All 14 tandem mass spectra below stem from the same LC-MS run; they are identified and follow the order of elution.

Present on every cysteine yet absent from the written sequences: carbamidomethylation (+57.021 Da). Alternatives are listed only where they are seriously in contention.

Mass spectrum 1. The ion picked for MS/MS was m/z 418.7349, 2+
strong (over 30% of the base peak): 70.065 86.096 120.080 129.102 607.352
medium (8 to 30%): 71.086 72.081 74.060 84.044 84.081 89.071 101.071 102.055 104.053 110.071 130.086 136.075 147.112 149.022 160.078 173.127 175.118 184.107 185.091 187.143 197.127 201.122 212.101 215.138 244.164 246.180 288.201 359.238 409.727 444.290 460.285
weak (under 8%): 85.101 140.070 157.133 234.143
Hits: {"QTFTALR": "99%"}
Assigned peaks: 175.12 y1; 288.20 y2; 359.24 y3; 460.29 y4; 607.35 y5; 212.10 b2-H2O; 101.07 a1; 409.73 p-H2O++; 74.06 imm. T; 84.04 imm. Q-NH3; 86.10 imm. L/I; 120.08 imm. F

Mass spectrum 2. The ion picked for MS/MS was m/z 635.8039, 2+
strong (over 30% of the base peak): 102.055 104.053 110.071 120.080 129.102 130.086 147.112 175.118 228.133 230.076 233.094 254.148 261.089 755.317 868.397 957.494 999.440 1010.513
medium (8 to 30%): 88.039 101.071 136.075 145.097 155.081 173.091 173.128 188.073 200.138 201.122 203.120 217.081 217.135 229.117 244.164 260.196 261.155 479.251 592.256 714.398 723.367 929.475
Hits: {"ATVMLYDDTNK": "99%"}
Assigned peaks: 147.11 y1; 261.16 y2; 592.26 y5; 755.32 y6; 868.40 y7; 999.44 y8; 173.09 b2; 129.10 y1-H2O; 130.09 y1-NH3; 155.08 b2-H2O; 254.15 b3-H2O; 145.10 a2; 244.16 a3; 88.04 imm. D; 104.05 imm. M; 136.08 imm. Y

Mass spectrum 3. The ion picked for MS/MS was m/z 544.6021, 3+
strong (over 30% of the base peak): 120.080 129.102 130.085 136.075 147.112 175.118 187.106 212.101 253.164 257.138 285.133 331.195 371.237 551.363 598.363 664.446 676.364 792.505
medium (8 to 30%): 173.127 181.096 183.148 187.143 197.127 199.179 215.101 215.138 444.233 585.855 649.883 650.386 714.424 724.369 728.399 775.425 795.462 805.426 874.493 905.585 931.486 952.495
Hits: {"HFPEHQLQEDPVR": "90%"}
Assigned peaks: 175.12 y1; 371.24 y3; 285.13 b2; 257.14 a2; 120.08 imm. F

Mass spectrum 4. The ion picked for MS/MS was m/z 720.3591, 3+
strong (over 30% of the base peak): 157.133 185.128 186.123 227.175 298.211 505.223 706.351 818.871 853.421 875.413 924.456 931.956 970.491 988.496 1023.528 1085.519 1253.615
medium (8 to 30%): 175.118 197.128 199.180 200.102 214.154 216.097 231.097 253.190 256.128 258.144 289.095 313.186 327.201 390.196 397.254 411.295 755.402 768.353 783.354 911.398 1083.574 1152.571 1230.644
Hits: {"QLAQCQEAFLSQTQEHLK": "90%"}
Assigned peaks: 397.25 y3; 755.40 y6; 970.49 y8; 1083.57 y9; 1230.64 y10; 313.19 b3; 911.40 b8-H2O; 214.15 a2
Probable second peptide in the scan: GKTEVAFGTMLER, charge 2, m/z 719.87; its peaks: 175.12 y1; 186.12 b2; 706.35 y6; 853.42 y7; 924.46 y8; 1023.53 y9; 1152.57 y10; 1253.62 y11

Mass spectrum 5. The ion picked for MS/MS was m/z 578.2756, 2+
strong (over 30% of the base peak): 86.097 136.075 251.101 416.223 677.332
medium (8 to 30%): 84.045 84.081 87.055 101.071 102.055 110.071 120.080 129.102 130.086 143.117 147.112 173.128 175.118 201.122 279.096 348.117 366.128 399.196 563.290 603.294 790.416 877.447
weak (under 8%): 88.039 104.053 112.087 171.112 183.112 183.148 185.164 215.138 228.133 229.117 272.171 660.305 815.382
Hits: {"DYSLNFPGSR": "99%"}
Assigned peaks: 175.12 y1; 416.22 y4; 563.29 y5; 677.33 y6; 790.42 y7; 877.45 y8; 279.10 b2; 366.13 b3; 399.20 y4-NH3; 660.31 y6-NH3; 348.12 b3-H2O; 88.04 a1; 251.10 a2; 173.13 int. SL-CO; 183.11 int. SL-H2O; 201.12 int. SL; 228.13 int. LN; 86.10 imm. L/I; 87.06 imm. N; 112.09 imm. R-NH3; 120.08 imm. F; 136.08 imm. Y

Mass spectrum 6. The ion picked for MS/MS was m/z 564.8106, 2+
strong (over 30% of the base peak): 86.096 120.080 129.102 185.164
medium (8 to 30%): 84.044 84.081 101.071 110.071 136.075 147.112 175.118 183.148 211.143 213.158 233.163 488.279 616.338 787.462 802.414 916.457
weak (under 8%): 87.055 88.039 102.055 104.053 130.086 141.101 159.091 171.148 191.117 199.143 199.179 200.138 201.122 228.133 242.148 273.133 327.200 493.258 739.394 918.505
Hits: {"VINWQALER": "99%"}
Assigned peaks: 175.12 y1; 488.28 y4; 616.34 y5; 802.41 y6; 916.46 y7; 213.16 b2; 327.20 b3; 185.16 a2; 200.14 int. IN-CO; 228.13 int. IN; 84.04 imm. E-H2O; 86.10 imm. L/I; 87.06 imm. N; 101.07 imm. Q; 102.06 imm. E; 159.09 imm. W

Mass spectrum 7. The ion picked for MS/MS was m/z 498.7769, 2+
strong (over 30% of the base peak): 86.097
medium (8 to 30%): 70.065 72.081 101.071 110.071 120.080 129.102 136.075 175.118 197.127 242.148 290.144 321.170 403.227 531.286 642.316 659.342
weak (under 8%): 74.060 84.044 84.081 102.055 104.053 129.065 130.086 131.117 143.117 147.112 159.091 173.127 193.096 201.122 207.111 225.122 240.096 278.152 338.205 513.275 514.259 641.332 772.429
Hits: {"(pyro)-QILQQLDR": "99%"}
Assigned peaks: 175.12 y1; 290.14 y2; 403.23 y3; 531.29 y4; 659.34 y5; 772.43 y6; 225.12 b2; 338.21 b3; 513.28 y4-H2O; 514.26 y4-NH3; 641.33 y5-H2O; 642.32 y5-NH3; 321.17 y5-H2O++; 207.11 b2-H2O; 84.04 a1; 197.13 a2; 242.15 int. LQ; 86.10 imm. L/I; 101.07 imm. Q

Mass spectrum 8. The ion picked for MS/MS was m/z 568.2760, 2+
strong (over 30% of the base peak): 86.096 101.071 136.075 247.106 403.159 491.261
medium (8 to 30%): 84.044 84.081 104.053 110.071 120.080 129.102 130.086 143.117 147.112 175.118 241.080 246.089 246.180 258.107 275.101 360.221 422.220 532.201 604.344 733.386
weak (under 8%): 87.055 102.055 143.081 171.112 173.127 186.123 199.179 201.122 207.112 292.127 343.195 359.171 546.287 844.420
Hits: {"(pyro)-QYQELMNVK": "99%"}
Assigned peaks: 147.11 y1; 246.18 y2; 360.22 y3; 491.26 y4; 604.34 y5; 733.39 y6; 275.10 b2; 403.16 b3; 532.20 b4; 129.10 y1-H2O; 130.09 y1-NH3; 343.20 y3-NH3; 844.42 y7-NH3; 422.22 y7-H2O++; 84.04 a1; 247.11 a2; 246.09 int. MN; 258.11 int. QE; 292.13 int. YQ; 359.17 int. LMN; 84.08 imm. K-NH3; 86.10 imm. L/I; 87.06 imm. N; 101.07 imm. Q; 102.06 imm. E; 104.05 imm. M; 136.08 imm. Y

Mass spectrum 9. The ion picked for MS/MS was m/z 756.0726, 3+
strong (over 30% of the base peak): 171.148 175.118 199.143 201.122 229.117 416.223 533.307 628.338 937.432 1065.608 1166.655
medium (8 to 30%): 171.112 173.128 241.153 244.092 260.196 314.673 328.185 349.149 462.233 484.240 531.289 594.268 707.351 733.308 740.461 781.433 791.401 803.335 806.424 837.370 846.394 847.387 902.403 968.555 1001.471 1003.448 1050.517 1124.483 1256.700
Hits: {"VVEYEMLHVTPPMGPNLVIK": "90%"}
Assigned peaks: 260.20 y2; 740.46 y7; 968.56 y9; 1065.61 y10; 533.31 y10++; 1166.66 y11; 199.14 b2; 328.19 b3; 1001.47 b8; 171.15 a2; 594.27 int. PPMGPN

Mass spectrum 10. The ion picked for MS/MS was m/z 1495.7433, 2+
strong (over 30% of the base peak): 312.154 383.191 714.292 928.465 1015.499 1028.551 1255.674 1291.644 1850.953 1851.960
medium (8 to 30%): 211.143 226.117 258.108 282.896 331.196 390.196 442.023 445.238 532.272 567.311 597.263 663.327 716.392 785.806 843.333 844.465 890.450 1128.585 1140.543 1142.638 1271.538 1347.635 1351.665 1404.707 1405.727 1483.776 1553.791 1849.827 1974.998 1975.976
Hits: {"AILPVDASEDEPTTFIYLSPDALSNPSK": "90%"}
Assigned peaks: 331.20 y3; 445.24 y4; 532.27 y5; 716.39 y7; 928.47 y9; 1015.50 y10; 1128.59 y11; 1291.64 y12; 1850.95 y17; 1140.54 b11; 1975.98 b18; 312.15 int. PVD; 383.19 int. PVDA; 1851.96 y17 M+1

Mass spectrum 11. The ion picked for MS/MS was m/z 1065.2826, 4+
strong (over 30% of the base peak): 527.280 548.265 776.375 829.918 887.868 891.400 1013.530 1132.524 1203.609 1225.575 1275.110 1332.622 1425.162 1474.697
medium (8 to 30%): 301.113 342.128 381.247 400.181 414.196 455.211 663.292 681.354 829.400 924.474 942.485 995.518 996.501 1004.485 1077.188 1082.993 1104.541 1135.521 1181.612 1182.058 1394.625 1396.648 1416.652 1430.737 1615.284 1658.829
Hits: {"AVENINSTIAP(ox)ALVGQDVSVVEQERIDQMMLDLDGTENK": "90%"}
Assigned peaks: 548.27 y5; 663.29 y6; 776.38 y7; 891.40 y8; 1004.49 y9; 1135.52 y10; 1394.63 y12; 1082.99 y18++; 1132.52 y19++; 1182.06 y20++; 1225.58 y21++; 1275.11 y22++; 1332.62 y23++; 1396.65 y24++; 1425.16 y25++; 1474.70 y26++; 414.20 b4; 527.28 b5; 829.40 b8; 942.49 b9; 1013.53 b10; 1416.65 y25-NH3++; 924.47 b9-H2O; 995.52 b10-H2O; 996.50 b10-NH3; 301.11 int. GQD; 400.18 int. VGQD

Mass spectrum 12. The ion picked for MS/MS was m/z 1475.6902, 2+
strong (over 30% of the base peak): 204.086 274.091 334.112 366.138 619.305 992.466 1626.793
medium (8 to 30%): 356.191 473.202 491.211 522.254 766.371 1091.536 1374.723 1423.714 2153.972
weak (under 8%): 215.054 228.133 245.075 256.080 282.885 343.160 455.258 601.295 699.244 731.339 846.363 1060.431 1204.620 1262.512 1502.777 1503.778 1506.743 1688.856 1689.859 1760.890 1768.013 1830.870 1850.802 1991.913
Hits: {"NIQVDESNCMAWQGIIVPEFPPYDK": "99%"}
Assigned peaks: 522.25 y4; 619.31 y5; 766.37 y6; 992.47 y8; 1091.54 y9; 1204.62 y10; 1374.72 y12; 1502.78 y13; 1688.86 y14; 228.13 b2; 356.19 b3; 455.26 b4; 1060.43 b9; 1262.51 b11; 601.30 y5-H2O; 245.08 int. DE; 343.16 int. QVD; 473.20 int. PPYD; 731.34 int. PEFPPY; 1503.78 y13 M+1; 1689.86 y14 M+1

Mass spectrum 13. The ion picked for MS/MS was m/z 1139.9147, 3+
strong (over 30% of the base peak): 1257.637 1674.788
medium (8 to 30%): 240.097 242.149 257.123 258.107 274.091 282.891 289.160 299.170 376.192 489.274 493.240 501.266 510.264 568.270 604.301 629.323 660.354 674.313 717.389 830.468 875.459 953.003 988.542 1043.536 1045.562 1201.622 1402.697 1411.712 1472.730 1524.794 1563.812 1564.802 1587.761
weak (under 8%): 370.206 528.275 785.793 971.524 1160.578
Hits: {"QIQSAYALLTEVQQAVSDSQPDSQILDLSNR": "99%"}
Assigned peaks: 289.16 y2; 376.19 y3; 489.27 y4; 604.30 y5; 717.39 y6; 830.47 y7; 1045.56 y9; 1160.58 y10; 1257.64 y11; 629.32 y11++; 1472.73 y13; 1587.76 y14; 1674.79 y15; 242.15 b2; 370.21 b3; 528.28 b5; 875.46 b8; 988.54 b9; 510.26 b5-H2O; 674.31 b6-NH3; 971.52 b9-NH3; 257.12 int. QQ; 299.17 int. QAV

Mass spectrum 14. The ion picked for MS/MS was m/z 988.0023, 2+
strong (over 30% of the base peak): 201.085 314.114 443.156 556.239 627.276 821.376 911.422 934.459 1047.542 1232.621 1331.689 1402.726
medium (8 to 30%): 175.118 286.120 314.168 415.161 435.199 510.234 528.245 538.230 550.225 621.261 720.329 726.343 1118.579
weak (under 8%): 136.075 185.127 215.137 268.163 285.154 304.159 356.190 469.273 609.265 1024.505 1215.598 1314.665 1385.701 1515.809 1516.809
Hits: {"QMAEIAVNAILTVADMER": "99%"}
Assigned peaks: 175.12 y1; 304.16 y2; 435.20 y3; 550.23 y4; 621.26 y5; 720.33 y6; 821.38 y7; 934.46 y8; 1047.54 y9; 1118.58 y10; 1232.62 y11; 1331.69 y12; 1402.73 y13; 1515.81 y14; 1215.60 y11-NH3; 1314.67 y12-NH3; 1385.70 y13-NH3; 314.11 b3-NH3; 443.16 b4-NH3; 556.24 b5-NH3; 627.28 b6-NH3; 726.34 b7-NH3; 911.42 b9-NH3; 1024.51 b10-NH3; 185.13 int. IA; 201.09 int. AE; 215.14 int. LT; 285.15 int. AVN; 314.17 int. AEI; 356.19 int. AVNA; 1516.81 y14 M+1

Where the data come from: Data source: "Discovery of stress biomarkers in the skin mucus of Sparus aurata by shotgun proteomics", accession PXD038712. The sample originates from Sparus aurata. Sample conditions: material: skin mucus; treatment: repeated net-handling. The sample was digested using trypsin. Instrument: Q Exactive.